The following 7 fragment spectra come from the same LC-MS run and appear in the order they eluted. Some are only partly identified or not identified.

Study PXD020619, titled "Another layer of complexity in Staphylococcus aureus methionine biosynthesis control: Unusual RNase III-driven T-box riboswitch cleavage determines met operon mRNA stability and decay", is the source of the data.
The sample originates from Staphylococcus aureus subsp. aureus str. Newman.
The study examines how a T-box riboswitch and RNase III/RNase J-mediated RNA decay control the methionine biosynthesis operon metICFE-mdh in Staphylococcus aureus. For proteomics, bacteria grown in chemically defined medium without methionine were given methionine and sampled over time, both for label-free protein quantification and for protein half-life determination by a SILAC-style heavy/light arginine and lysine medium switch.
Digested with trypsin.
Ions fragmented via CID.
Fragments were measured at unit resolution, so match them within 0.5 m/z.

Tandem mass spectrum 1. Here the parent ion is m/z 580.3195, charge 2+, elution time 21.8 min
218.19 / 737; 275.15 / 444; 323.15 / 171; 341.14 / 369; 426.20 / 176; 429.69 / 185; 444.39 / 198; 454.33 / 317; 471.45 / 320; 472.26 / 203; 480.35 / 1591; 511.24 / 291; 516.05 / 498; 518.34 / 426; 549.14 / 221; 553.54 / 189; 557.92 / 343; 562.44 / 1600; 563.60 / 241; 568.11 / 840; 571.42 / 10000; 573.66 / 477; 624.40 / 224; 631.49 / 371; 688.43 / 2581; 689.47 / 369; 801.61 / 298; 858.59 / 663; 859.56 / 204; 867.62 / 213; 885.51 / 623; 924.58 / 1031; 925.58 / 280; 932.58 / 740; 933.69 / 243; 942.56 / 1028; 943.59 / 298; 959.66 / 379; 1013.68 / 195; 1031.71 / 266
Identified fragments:
| m/z | ion |
|---|---|
| 218.19 | y2+ +AK |
| 518.34 | y4+ +K(+57.02)D |
| 631.49 | y5+ +L |
| 688.43 | y6+ +G |
| 801.61 | y7+ +L |
| 858.59 | y8+ +G |
| 959.66 | y9+ +T |
| 480.35 | y9++ |
| 516.05 | y10++ +A |
| 942.56 | b9+ |
| 341.14 | b4-H2O+ |
| 454.33 | b5-H2O+ |
| 511.24 | b6-H2O+ |
| 624.40 | b7-H2O+ |
| 924.58 | b9-H2O+ |
| 571.42 | precursor-H2O++ |
| 689.47 | y6+ isotope |
| 859.56 | y8+ isotope |
| 943.59 | b9+ isotope |
Best candidate: EATGLGLK(+57.02)DAK (confidence 0.50) or EATGLGLKD(+57.02)AK (confidence 0.25)
Positional isomers that this scan does not fully resolve.
Observed mass: 1158.624 Da

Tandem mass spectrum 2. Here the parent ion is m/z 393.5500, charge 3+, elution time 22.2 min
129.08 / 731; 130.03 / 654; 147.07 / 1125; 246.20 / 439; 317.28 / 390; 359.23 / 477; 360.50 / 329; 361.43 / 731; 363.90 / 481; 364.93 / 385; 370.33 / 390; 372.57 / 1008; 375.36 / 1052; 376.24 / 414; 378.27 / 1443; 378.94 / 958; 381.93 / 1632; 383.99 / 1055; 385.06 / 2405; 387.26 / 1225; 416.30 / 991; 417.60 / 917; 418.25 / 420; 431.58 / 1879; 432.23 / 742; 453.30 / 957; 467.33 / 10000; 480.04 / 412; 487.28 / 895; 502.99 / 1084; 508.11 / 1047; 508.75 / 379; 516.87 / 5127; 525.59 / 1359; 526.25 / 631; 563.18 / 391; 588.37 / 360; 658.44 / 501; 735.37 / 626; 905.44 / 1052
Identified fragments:
| m/z | ion |
|---|---|
| 147.07 | y1+ +K |
| 246.20 | y2+ +V |
| 317.28 | y3+ +A |
| 416.30 | y4+ +V |
| 487.28 | y5+ +A |
| 588.37 | y6+ +T |
| 735.37 | y7+ +F |
| 381.93 | b7++ |
| 431.58 | b8++ +V |
| 467.33 | b9++ +A |
| 129.08 | y1-H2O+ |
| 359.23 | y7-H2O++ |
Best candidate: M(+15.99)RGT(-18.01)FTAVAVK (confidence 0.75) or M(+15.99)RGTFT(-18.01)AVAVK (confidence 0.10)
Positional isomers that this scan does not fully resolve.
Observed mass: 1177.628 Da

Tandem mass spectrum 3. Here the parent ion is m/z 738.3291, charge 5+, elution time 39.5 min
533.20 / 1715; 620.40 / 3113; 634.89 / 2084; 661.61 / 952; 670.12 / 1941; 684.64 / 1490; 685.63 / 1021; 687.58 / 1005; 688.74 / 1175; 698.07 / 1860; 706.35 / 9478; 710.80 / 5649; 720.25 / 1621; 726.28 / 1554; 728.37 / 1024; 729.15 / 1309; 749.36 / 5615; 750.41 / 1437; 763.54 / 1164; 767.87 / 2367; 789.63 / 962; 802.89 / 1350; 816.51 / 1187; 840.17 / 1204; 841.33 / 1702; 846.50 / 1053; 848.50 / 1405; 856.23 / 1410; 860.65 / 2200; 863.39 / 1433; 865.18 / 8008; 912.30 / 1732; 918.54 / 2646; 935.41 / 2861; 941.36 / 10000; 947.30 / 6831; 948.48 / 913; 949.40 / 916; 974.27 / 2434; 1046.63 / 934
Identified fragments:
| m/z | ion |
|---|---|
| 533.20 | y5+ |
| 620.40 | y6+ +S |
| 749.36 | y7+ +E |
| 848.50 | y8+ +V |
| 935.41 | y9+ +S |
| 947.30 | b25+++ |
| 750.41 | y7+ isotope |
Best candidate: TEPQHHIGNQTESNHDEDHDITSESVESAESVK selected as M+1 (confidence 0.80)
Observed mass: 3686.609 Da (M+1 peak)

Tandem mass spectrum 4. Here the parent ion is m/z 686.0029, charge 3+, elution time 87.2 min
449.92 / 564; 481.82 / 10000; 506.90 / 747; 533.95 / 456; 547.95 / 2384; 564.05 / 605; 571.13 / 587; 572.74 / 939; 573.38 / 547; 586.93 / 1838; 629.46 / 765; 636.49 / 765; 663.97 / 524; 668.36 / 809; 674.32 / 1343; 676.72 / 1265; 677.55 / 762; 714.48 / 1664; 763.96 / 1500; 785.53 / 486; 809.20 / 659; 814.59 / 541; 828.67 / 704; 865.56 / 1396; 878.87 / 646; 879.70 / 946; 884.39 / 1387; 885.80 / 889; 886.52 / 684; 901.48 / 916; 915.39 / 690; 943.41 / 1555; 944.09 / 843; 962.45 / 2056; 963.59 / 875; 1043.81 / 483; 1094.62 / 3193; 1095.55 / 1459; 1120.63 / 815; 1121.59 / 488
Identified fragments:
| m/z | ion |
|---|---|
| 865.56 | y8+ |
| 962.45 | y9+ +P |
| 481.82 | y9++ |
| 586.93 | y11++ +PL |
| 714.48 | y13++ +RV |
| 763.96 | y14++ +V |
| 828.67 | y15++ +E |
| 885.80 | y16++ +D |
| 943.41 | y17++ +D |
| 785.53 | b7+ |
| 884.39 | b8+ +V |
| 1094.62 | b10+ +PL |
| 547.95 | b10++ |
| 963.59 | y9+ isotope |
| 1095.55 | b10+ isotope |
Best candidate: GLDDEVRVPLPN(+0.98)GGEM(+15.99)NVK (confidence 0.70) or GLDDEVRVPLPNGGEM(+15.99)N(+0.98)VK (confidence 0.15)
Positional isomers that this scan does not fully resolve.
Observed mass: 2054.987 Da

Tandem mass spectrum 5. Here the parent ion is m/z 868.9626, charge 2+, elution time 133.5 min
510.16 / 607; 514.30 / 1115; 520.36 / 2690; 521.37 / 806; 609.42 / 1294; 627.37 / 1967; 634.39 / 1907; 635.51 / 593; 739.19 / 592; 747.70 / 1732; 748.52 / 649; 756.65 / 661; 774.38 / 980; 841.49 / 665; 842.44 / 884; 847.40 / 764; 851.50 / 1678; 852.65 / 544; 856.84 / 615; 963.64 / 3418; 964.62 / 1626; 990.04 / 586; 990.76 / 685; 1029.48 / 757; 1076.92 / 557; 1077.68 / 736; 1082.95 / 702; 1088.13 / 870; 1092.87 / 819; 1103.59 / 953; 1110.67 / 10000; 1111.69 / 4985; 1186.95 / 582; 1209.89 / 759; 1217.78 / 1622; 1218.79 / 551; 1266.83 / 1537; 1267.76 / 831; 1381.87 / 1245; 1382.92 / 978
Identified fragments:
| m/z | ion |
|---|---|
| 520.36 | y4+ |
| 634.39 | y5+ +N |
| 747.70 | y6+ +I |
| 963.64 | y8+ +TD |
| 1110.67 | y9+ +F |
| 1209.89 | y10+ +V |
| 1266.83 | y11+ +G |
| 1381.87 | y12+ +N(+0.98) |
| 627.37 | b6+ |
| 774.38 | b7+ +F |
| 990.76 | b9+ +TD |
| 1103.59 | b10+ +I |
| 1217.78 | b11+ +N |
| 510.16 | b5-H2O+ |
| 609.42 | b6-H2O+ |
| 756.65 | b7-H2O+ |
| 521.37 | y4+ isotope |
| 635.51 | y5+ isotope |
| 748.52 | y6+ isotope |
| 964.62 | y8+ isotope |
| 1111.69 | y9+ isotope |
| 1218.79 | b11+ isotope |
| 1267.76 | y11+ isotope |
| 1382.92 | y12+ isotope |
Best candidate: ELIN(+0.98)GVFTDINPYIK (confidence 0.95)
Matched intensity: 78%
Cleavages seen: 8 of 14
Observed mass: 1735.911 Da
Stretches of unproven order: E1-I3, T8-D9, P12-K15

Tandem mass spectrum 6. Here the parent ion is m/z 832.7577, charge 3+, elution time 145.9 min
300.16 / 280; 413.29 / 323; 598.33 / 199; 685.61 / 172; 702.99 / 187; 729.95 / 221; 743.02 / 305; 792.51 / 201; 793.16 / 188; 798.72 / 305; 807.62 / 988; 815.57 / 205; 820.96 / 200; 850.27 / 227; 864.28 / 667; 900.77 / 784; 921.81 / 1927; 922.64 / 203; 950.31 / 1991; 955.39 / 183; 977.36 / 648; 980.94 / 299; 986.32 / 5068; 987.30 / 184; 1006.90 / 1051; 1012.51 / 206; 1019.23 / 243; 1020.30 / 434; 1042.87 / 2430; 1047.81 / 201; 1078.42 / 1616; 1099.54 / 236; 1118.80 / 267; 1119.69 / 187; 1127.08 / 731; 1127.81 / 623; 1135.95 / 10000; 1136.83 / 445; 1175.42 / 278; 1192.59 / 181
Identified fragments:
| m/z | ion |
|---|---|
| 743.02 | y12++ |
| 807.62 | y13++ +E |
| 864.28 | y14++ +L |
| 921.81 | y15++ +D |
| 986.32 | y16++ +E |
| 1042.87 | y17++ +L |
| 1078.42 | y18++ +A |
| 1135.95 | y19++ +D |
| 413.29 | b4+ |
| 1012.51 | b9+ |
Best candidate: LIDALEDLEDVQNVFH(+57.02)NVDLK (confidence 0.55) or LIDALEDLEDVQNVFHNVD(+57.02)LK (confidence 0.10)
Positional isomers that this scan does not fully resolve.
Observed mass: 2495.251 Da

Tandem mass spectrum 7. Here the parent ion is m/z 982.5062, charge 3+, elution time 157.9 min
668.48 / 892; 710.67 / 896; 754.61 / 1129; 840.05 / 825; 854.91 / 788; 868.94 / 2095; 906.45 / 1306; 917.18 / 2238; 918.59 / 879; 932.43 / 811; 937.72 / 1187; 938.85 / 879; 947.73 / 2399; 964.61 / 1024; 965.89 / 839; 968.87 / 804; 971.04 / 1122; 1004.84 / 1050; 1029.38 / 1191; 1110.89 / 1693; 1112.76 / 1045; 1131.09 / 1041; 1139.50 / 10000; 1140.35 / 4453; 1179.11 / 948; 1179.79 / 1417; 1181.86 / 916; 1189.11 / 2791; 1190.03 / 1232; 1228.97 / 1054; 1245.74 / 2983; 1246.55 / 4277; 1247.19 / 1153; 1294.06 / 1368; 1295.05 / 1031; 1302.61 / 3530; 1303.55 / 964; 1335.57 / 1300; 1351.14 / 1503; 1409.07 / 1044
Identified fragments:
| m/z | ion |
|---|---|
| 1029.38 | y18++ |
| 1139.50 | y20++ +GY |
| 1189.11 | y21++ +V |
| 1246.55 | y22++ +N |
| 1302.61 | y23++ +L |
| 668.48 | b6+ |
| 1112.76 | b10+ |
| 840.05 | b15++ |
| 1004.84 | b18++ +AEE |
| 1335.57 | b24++ |
| 868.94 | y15++ or y23+++ |
Best candidate: DLILNVGYSHPVEIKAEEN(+0.98)ITFSVEK (confidence 0.90)
Matched intensity: 43%
Cleavages seen: 9 of 25
Observed mass: 2944.497 Da
Stretches of unproven order: D1-I3, G7-Y8, S9-H10, P11-K15, A16-E18, N19-V24, E25-K26